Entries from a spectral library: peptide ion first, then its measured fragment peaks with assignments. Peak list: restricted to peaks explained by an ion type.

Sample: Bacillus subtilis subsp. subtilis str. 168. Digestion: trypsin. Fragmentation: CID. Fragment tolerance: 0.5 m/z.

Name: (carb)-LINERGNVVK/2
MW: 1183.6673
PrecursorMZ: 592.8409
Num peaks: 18
246.24 21 y2
458.31 12 y8²⁺
515.00 35 y9²⁺
672.43 15 y6
840.53 26 b7
841.44 10 b7 isotope
911.58 9 a8
915.51 21 y8
916.58 14 y8 isotope
922.60 20 b8-NH3
923.49 9 b8-NH3 isotope
939.51 100 b8
940.55 37 b8 isotope
1011.53 9 y9-NH3
1021.55 28 b9-NH3
1022.57 12 b9-NH3 isotope
1038.61 90 b9
1039.61 48 b9 isotope
Confidence in the match: 0.90

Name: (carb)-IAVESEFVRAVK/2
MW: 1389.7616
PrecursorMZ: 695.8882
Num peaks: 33
228.17 19 b2
317.28 4 y3
327.29 10 b3
473.38 16 y4
537.99 16 b9²⁺
543.26 5 b5
572.45 15 y5
582.46 25 y10²⁺
618.04 58 y11²⁺
654.35 7 b6-H2O
672.32 5 b6
687.32 100 p-H2O²⁺
719.58 21 y6
720.61 10 y6 isotope
848.49 26 y7
849.47 5 y7 isotope
917.63 6 y8-H2O
918.64 20 b8 or y8-NH3
935.60 48 y8
936.64 31 y8 isotope
1047.63 7 y9-NH3
1064.77 49 y9
1065.68 18 y9 isotope
1074.75 9 b9
1075.72 4 b9 isotope
1128.56 7 b10-NH3
1129.64 5 b10-NH3 isotope
1145.67 23 b10
1163.72 10 y10
1164.66 4 y10 isotope
1234.80 5 y11
1244.85 26 b11
1245.78 15 b11 isotope
Confidence in the match: 0.90

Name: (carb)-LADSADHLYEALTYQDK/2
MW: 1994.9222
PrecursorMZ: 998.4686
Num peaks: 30
372.19 7 y3-H2O
373.23 10 y3-NH3
553.32 20 y4
654.36 53 y5
691.20 31 y11²⁺
753.35 36 b7
767.41 22 y6
827.58 77 y14²⁺
838.56 50 y7
839.50 13 y7 isotope
866.49 30 b8
885.05 25 y15²⁺
920.46 32 y16²⁺
967.74 69 y8
968.56 21 y8 isotope
1029.61 22 b9
1130.61 100 y9
1131.69 23 y9 isotope
1229.65 29 b11
1243.77 57 y10
1244.84 9 y10 isotope
1342.74 45 b12
1343.83 9 b12 isotope
1380.82 50 y11
1381.86 12 y11 isotope
1495.84 19 y12
1496.85 11 y12 isotope
1588.92 11 b14-H2O
1717.90 8 b15-NH3
1832.95 22 b16-NH3
Confidence in the match: 0.85

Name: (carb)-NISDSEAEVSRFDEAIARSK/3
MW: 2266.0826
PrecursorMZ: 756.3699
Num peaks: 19
271.13 3 b2
341.22 3 b3-NH3
461.42 6 y4
574.50 2 y5
597.08 4 y10²⁺
645.48 4 y6
690.14 15 y12²⁺ or b12²⁺
704.42 14 y19³⁺
742.42 49 b7-H2O
774.50 5 y7
775.65 2 y7 isotope
790.13 19 y14²⁺
847.59 2 b15²⁺
854.57 8 y15²⁺
898.32 27 y16²⁺
955.77 46 y17²⁺
990.31 12 y18-H2O²⁺
999.34 100 y18²⁺
1055.86 23 y19²⁺
Confidence in the match: 0.85